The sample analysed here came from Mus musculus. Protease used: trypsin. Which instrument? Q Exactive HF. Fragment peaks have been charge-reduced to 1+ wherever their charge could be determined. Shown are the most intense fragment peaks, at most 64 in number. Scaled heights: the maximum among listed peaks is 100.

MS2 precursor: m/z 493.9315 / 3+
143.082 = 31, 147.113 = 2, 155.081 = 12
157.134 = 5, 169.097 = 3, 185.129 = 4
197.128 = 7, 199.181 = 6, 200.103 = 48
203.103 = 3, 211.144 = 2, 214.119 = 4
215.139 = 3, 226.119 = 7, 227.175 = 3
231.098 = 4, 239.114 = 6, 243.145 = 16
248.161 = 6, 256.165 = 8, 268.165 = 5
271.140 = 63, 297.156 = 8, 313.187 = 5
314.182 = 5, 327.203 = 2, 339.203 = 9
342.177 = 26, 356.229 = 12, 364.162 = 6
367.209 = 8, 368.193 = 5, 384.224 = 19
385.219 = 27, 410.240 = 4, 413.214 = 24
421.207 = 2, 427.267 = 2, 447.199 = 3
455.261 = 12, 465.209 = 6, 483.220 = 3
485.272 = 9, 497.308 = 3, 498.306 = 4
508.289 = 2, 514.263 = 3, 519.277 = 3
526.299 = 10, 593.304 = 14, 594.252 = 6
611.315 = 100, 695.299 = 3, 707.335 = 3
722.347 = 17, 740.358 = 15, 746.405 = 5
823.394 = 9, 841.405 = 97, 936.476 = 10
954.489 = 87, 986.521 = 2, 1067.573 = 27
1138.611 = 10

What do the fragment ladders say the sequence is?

At charge 3+, a precursor m/z of 493.9315 gives a neutral mass of 1478.773 Da.

y ladder from the C-terminus, baseline water + proton = 19.018:
y1 147.113: +128.095 = K
y2 248.161: +101.048 = T
y3 385.219: +137.058 = H
y4 514.263: +129.044 = E
y5 611.315: +97.052 = P
y6 740.358: +129.043 = E
y7 841.405: +101.047 = T
y8 954.489: +113.084 = L/I
y9 1067.573: +113.084 = L/I
y10 1138.611: +71.038 = A
Interval from the last y ion to the full peptide (MH+): 341.17 = an unread stretch

b ladder as read from the N-terminus, with a proton (1.007) as the base:
b2 143.082: +142.075 = a gap consistent with A + A
b3 200.103: +57.021 = G
b4 271.140: +71.037 = A
b5 342.177: +71.037 = A
b6 413.214: +71.037 = A
b7 526.299: +113.085 = L/I

Result: [gap 142.075]GAAALLTEPEHTK, incomplete where a mass is shown. Leu and Ile weigh the same, so both are written L.

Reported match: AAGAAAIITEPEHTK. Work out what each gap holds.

142.075 = AA (calculated 142.074)
The whole peptide comes to 1478.773 Da, against 1478.773 measured.

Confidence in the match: 0.99
Assignments: {"611.32": "y5", "841.41": "y7", "954.49": "y8", "271.14": "b4", "200.10": "b3", "143.08": "b2", "1067.57": "y9", "385.22": "y3", "342.18": "b5", "413.21": "b6", "722.35": "y6-H2O", "243.15": "a4", "740.36": "y6", "593.30": "y5-H2O", "1138.61": "y10", "526.30": "b7", "936.48": "y8-H2O", "823.39": "y7-H2O", "297.16": "y5-H2O^2", "367.21": "y3-H2O", "256.17": "int(AAI)", "197.13": "int(IT-H2O)", "199.18": "int(II-CO)", "465.21": "int(PEHT)", "364.16": "int(PEH)", "239.11": "int(HT)", "248.16": "y2", "314.18": "a5", "157.13": "int(AI-CO)", "368.19": "y3-NH3", "498.31": "a7", "214.12": "int(AAA)", "185.13": "int(AI)", "231.10": "int(TE)", "203.10": "int(TE-CO)", "227.18": "int(II)", "215.14": "int(IT)", "514.26": "y4", "327.20": "int(AAAI)", "421.21": "y7^2", "147.11": "y1", "508.29": "b7-H2O"}